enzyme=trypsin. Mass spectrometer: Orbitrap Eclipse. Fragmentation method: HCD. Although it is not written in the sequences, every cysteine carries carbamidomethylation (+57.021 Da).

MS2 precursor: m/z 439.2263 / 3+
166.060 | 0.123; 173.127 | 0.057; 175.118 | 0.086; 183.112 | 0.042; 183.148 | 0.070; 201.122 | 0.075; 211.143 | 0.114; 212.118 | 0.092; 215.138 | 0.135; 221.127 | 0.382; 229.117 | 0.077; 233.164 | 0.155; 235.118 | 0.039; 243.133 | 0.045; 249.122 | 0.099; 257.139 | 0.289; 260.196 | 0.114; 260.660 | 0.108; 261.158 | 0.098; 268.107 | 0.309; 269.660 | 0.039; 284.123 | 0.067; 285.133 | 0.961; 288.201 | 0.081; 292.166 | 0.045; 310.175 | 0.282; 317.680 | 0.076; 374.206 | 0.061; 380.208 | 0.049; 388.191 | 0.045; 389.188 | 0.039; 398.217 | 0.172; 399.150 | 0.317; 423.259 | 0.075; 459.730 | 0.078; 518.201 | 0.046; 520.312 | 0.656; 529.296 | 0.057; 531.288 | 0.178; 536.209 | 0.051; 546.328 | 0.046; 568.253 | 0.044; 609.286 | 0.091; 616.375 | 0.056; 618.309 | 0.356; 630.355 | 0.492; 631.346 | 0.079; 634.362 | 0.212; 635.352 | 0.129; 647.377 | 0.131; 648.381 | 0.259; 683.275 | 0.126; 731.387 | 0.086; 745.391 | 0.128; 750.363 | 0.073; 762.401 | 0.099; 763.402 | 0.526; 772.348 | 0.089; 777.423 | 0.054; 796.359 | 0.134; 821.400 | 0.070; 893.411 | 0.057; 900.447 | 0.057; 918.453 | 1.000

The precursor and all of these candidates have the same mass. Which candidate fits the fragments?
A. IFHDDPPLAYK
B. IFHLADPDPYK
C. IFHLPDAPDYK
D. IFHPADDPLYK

D, namely IFHPADDPLYK. Looking at matched b and y ions, we get 5 for A, 5 for B, 5 for C and 12 for D.

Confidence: 0.99
Peak annotations: y2 = 310.175; y3 = 423.259; y4 = 520.312; y4(2+) = 260.660; y6 = 750.363; y7 = 821.400; y8 = 918.453; y8(2+) = 459.730; b2 = 261.158; b3 = 398.217; b7 = 796.359; b8 = 893.411; y2-18 = 292.166; y5-17 = 618.309; y8-18 = 900.447; b3-18 = 380.208; a2 = 233.164; int. PAD = 284.123; int. PLY = 374.206; int. PADD = 399.150; int. PADDPL = 609.286